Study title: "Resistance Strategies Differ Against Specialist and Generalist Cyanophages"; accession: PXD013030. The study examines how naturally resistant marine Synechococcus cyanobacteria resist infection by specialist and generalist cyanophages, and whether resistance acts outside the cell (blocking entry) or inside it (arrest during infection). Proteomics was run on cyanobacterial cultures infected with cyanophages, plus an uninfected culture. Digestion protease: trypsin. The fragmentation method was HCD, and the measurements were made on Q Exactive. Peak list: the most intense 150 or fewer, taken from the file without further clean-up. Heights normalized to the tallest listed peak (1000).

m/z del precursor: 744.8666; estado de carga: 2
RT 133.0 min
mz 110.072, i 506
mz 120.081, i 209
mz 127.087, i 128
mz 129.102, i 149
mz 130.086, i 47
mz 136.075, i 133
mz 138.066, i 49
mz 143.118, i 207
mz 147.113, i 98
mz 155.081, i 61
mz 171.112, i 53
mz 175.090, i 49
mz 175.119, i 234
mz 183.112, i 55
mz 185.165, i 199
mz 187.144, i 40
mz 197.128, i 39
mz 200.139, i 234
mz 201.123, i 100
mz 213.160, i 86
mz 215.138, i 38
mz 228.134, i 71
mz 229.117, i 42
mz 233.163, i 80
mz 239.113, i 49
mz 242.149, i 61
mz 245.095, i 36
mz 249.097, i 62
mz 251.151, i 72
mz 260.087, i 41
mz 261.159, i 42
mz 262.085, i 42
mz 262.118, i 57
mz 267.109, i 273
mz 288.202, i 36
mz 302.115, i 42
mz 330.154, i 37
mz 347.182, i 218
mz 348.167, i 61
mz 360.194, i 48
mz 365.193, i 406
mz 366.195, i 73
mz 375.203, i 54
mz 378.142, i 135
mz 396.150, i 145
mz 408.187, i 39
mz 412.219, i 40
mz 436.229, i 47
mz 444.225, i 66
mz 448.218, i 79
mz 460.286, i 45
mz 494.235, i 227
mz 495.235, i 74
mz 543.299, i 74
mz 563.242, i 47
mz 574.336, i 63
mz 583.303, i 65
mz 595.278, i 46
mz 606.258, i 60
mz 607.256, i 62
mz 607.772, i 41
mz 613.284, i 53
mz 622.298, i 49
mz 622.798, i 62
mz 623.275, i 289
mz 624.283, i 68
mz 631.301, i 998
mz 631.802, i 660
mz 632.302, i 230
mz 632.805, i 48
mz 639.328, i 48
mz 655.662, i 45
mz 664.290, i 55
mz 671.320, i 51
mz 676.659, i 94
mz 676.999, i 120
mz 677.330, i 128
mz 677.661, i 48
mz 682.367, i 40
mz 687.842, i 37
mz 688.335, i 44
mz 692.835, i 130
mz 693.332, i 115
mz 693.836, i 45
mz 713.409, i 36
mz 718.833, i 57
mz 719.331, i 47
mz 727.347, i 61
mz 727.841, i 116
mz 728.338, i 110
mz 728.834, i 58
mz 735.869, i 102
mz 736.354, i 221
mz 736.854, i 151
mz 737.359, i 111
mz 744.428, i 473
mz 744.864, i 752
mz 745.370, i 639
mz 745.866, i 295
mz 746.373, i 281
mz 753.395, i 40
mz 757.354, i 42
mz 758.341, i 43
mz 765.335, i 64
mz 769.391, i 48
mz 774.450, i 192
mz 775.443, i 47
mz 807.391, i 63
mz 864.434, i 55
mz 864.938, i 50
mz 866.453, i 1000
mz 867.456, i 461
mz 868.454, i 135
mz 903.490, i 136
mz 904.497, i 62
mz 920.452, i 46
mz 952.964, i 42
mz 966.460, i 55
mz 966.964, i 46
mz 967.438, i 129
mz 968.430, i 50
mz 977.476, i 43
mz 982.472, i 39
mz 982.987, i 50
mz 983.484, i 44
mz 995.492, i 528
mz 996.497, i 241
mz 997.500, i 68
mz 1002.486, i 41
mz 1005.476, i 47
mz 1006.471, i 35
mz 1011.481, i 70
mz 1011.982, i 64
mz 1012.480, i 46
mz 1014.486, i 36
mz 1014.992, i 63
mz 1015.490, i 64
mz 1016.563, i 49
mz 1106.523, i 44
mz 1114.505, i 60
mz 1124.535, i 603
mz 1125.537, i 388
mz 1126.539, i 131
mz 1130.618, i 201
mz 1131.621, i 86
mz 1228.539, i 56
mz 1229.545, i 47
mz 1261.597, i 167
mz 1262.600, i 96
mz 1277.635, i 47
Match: NLHEEPSVFNFR
P(correct): 99%
Chemical formula: C67H97N19O20
Calculated monoisotopic mass: 1487.7157 Da
Matched intensity: 64%
Cleavages seen: 10 of 11
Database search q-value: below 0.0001
Neutral mass: 1487.719 Da
Marked peaks: 866.453 y_7, 631.301 y_10++, 744.864 parent++, 631.802 y_10++ M+1, 745.370 parent++ M+1, 1124.535 y_9, 995.492 y_8, 110.072 imm H, 867.456 y_7 M+1, 365.193 b_3, 1125.537 y_9 M+1, 745.866 parent++ M+2, 623.275 b_5, 746.373 parent++ M+3, 267.109 int HE, 996.497 y_8 M+1, 175.119 y_1, 200.139 a_2, 632.302 y_10++ M+2, 494.235 b_4, 736.354 parent-NH3++, 347.182 b_3-H2O, 120.081 imm F, 1261.597 y_10, 736.854 parent-NH3++ M+1, 396.150 int HEE, 868.454 y_7 M+2, 378.142 int HEE-H2O, 1126.539 y_9 M+2, 737.359 parent-NH3++ M+2, 1262.600 y_10 M+1, 448.218 int SVFN, 495.235 b_4 M+1, 366.195 b_3 M+1, 251.151 int LH, 228.134 b_2, 624.283 b_5 M+1, 997.500 y_8 M+2, 583.303 y_4, 622.798 y_10-H2O++ M+1, 249.097 int HE-H2O, 348.167 b_3-NH3, 606.258 b_5-NH3, 262.118 int FN, 239.113 int HE-CO, 622.298 y_10-H2O++, 632.805 y_10++ M+3, 769.391 y_6, 436.229 y_3, 1106.523 y_9-H2O, 977.476 y_8-H2O, 682.367 y_5, 687.842 y_11++